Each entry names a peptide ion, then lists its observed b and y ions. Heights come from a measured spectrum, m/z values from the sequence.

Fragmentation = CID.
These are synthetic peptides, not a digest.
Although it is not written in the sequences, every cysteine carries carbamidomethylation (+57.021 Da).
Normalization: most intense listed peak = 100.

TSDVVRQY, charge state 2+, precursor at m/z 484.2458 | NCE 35
182.081 19 y1
189.087 27 b2
304.114 30 b3
310.140 10 y2
390.206 4 y6²⁺
393.709 28 b7²⁺
403.182 52 b4
433.722 5 y7²⁺
466.241 91 y3
502.251 24 b5
565.309 100 y4
658.352 23 b6
664.378 30 y5
779.405 79 y6
786.410 31 b7
866.437 3 y7

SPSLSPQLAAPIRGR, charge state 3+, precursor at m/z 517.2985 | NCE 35
185.092 9 b2
272.124 2 b3
299.693 2 y5²⁺
335.211 2 y6²⁺
370.730 1 y7²⁺
385.208 4 b4
427.272 2 y8²⁺
472.240 6 b5
491.301 3 y9²⁺
501.326 1 y4
539.828 37 y10²⁺
583.344 63 y11²⁺
598.378 1 y5
639.886 23 y12²⁺
683.402 100 y13²⁺
688.388 3 b14²⁺
731.928 5 y14²⁺

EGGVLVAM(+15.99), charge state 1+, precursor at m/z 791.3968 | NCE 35
237.090 3 y2
336.159 15 y3
343.161 5 b4
449.243 15 y4
456.245 24 b5
548.311 2 y5
555.314 100 b6
605.333 7 y6
626.351 93 b7

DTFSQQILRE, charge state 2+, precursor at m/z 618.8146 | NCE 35
217.082 3 b2
304.162 46 y2
329.698 2 y5²⁺
364.150 4 b3
393.727 4 y6²⁺
417.246 40 y3
437.243 9 y7²⁺
451.182 13 b4
510.777 51 y8²⁺
530.330 21 y4
545.288 100 b9²⁺
561.301 22 y9²⁺
579.241 21 b5
658.388 25 y5
707.299 15 b6
786.447 21 y6
820.384 20 b7
873.479 22 y7
933.468 33 b8
1020.547 6 y8
1089.569 10 b9

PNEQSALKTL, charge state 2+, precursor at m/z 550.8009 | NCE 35
212.103 20 b2
233.150 37 y2
316.703 2 y6²⁺
341.146 25 b3
361.245 41 y3
380.732 2 y7²⁺
434.730 9 b8²⁺
445.253 7 y8²⁺
469.204 37 b4
474.329 19 y4
485.254 75 b9²⁺
502.275 10 y9²⁺
545.366 2 y5
556.236 3 b5
627.273 17 b6
632.398 25 y6
740.357 63 b7
760.456 26 y7
868.452 100 b8
889.499 38 y8
969.500 6 b9
1003.542 16 y9

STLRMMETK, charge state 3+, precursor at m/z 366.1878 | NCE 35
189.087 9 b2
248.160 12 y2
360.680 20 b6²⁺
377.203 1 y3
398.196 4 y6²⁺
425.202 3 b7²⁺
454.738 100 y7²⁺
458.272 1 b4
475.725 3 b8²⁺
505.262 5 y8²⁺
508.244 2 y4

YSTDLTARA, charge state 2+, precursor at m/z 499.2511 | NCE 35
246.156 7 y2
251.103 32 b2
317.193 25 y3
374.203 9 y7²⁺
417.719 2 y8²⁺
418.241 70 y4
454.727 43 b8²⁺
467.177 18 b4
531.325 32 y5
580.261 20 b5
646.352 34 y6
681.309 7 b6
747.400 100 y7
752.346 2 b7
834.432 16 y8

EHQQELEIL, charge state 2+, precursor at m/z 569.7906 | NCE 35
245.186 10 y2
374.229 4 y3
447.701 11 b7²⁺
487.313 4 y4
504.243 100 b8²⁺
523.226 2 b4
652.269 3 b5
765.353 9 b6
894.395 36 b7
1007.479 7 b8

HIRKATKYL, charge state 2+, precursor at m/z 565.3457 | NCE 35
251.150 7 b2
295.165 11 y2
354.219 1 b6²⁺
362.224 1 y6²⁺
407.251 5 b3
418.267 77 b7²⁺
423.260 5 y3
496.816 3 y8²⁺
499.798 100 b8²⁺
524.308 8 y4
535.346 4 b4
606.383 7 b5
707.431 3 b6
723.440 4 y6
835.526 21 b7
879.541 7 y7
992.625 3 y8

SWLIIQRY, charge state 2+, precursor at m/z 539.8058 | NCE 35
182.081 19 y1
274.119 64 b2
338.182 27 y2
387.203 64 b3
403.250 7 y6²⁺
449.269 89 b7²⁺
466.241 49 y3
496.290 5 y7²⁺
500.287 63 b4
579.325 100 y4
613.371 25 b5
692.409 66 y5
741.429 13 b6
805.493 72 y6
897.531 34 b7

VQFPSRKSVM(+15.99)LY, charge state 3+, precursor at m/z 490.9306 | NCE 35
182.081 6 y1
228.134 34 b2
295.165 3 y2
375.203 7 b3
500.268 1 y8²⁺
548.795 40 y9²⁺
588.813 3 b10²⁺
622.329 100 y10²⁺
645.355 36 b11²⁺
686.358 66 y11²⁺

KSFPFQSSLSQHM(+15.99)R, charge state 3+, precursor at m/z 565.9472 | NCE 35
216.134 1 b2
322.154 4 y2
337.656 4 y5²⁺
363.203 2 b3
368.195 2 b6²⁺
394.198 3 y6²⁺
437.714 4 y7²⁺
459.213 8 y3
460.255 3 b4
481.230 3 y8²⁺
545.259 54 y9²⁺
555.285 3 b10²⁺
587.272 4 y4
607.324 2 b5
618.793 4 y10²⁺
619.314 2 b11²⁺
667.320 44 y11²⁺
674.304 15 y5
687.844 2 b12²⁺
735.382 2 b6
740.854 28 y12²⁺
761.361 3 b13²⁺
784.370 100 y13²⁺
787.388 3 y6
874.420 3 y7
909.446 3 b8
961.452 4 y8
1022.531 2 b9

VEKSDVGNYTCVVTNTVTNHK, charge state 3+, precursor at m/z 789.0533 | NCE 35
229.118 1 b2
284.172 5 y2
329.674 1 b6²⁺
350.193 1 y6²⁺
357.213 5 b3
398.215 14 y3
407.214 4 y7²⁺
415.206 4 b8²⁺
444.245 6 b4
457.738 8 y8²⁺
496.738 5 b9²⁺
499.262 22 y4
507.272 8 y9²⁺
547.262 6 b10²⁺
556.807 4 y10²⁺
559.272 19 b5
598.331 23 y5
627.277 12 b11²⁺
636.822 13 y11²⁺
658.341 32 b6
676.811 13 b12²⁺
687.346 17 y12²⁺
699.378 23 y6
715.362 12 b7
726.345 15 b13²⁺
768.877 13 y13²⁺
776.869 46 b14²⁺
813.421 26 y7
825.899 9 y14²⁺
829.405 5 b8
833.891 6 b15²⁺
854.410 47 y15²⁺
884.415 10 b16²⁺
903.944 42 y16²⁺
914.469 58 y8
933.949 3 b17²⁺
961.457 32 y17²⁺
984.473 4 b18²⁺
992.468 10 b9
1004.973 100 y18²⁺
1013.537 40 y9
1041.494 6 b19²⁺
1069.021 38 y19²⁺
1093.516 9 b10
1110.024 9 b20²⁺
1112.606 17 y10
1133.542 4 y20²⁺
1253.547 5 b11
1272.636 9 y11
1352.615 14 b12
1373.684 4 y12
1451.683 9 b13

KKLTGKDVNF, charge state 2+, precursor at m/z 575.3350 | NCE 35
257.197 5 b2
280.129 12 y2
370.281 7 b3
379.198 10 y3
386.240 7 b7²⁺
435.774 15 b8²⁺
471.329 2 b4
492.795 100 b9²⁺
494.225 44 y4
511.287 78 y9²⁺
528.350 17 b5
656.445 12 b6
679.341 7 y6
771.472 24 b7
780.389 29 y7
870.541 27 b8
893.473 49 y8
1021.568 32 y9